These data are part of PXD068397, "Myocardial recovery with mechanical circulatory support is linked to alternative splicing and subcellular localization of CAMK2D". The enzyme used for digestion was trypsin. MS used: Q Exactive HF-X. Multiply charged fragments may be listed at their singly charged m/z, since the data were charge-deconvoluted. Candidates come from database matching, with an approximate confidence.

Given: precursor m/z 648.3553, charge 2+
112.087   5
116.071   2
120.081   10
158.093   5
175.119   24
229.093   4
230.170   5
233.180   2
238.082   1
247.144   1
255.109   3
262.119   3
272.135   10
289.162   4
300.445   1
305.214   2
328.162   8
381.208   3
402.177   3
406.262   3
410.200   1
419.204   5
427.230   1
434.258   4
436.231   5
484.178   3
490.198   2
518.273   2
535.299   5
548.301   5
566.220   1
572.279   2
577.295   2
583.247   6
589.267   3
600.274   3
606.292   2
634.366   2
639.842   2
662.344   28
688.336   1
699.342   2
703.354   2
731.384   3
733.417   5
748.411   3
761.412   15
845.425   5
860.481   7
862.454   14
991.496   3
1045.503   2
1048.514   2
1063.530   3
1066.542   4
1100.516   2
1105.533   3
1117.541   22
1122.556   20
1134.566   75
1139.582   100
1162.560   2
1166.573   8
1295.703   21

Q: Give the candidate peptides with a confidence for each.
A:
#1 [+304.2071]-ENNVVFNR (confident)

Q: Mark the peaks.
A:
175.12  y1+ +R
289.16  y2+ +N
436.23  y3+ +F
535.30  y4+ +V
634.37  y5+ +V
748.41  y6+ +N
862.45  y7+ +N
434.26  b1+ +[+304.2071]-E
548.30  b2+ +N
662.34  b3+ +N
761.41  b4+ +V
860.48  b5+ +V
158.09  y1-NH3+
272.14  y2-NH3+
419.20  y3-NH3+
518.27  y4-NH3+
731.38  y6-NH3+
845.43  y7-NH3+
406.26  a1+
733.42  a4+
639.84  precursor-NH3++
1295.70  precursor+
328.16  int NNV
427.23  int NNVV
112.09  imm R-NH3
120.08  imm F
305.21  tag ion

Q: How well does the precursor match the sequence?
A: We calculate m/z 648.3550, so the error is +0.5 ppm.

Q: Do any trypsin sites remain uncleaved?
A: None.

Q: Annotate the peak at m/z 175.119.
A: The peak at m/z 175.119 is the ion y1+, which here means the last residue (R), charge 1+.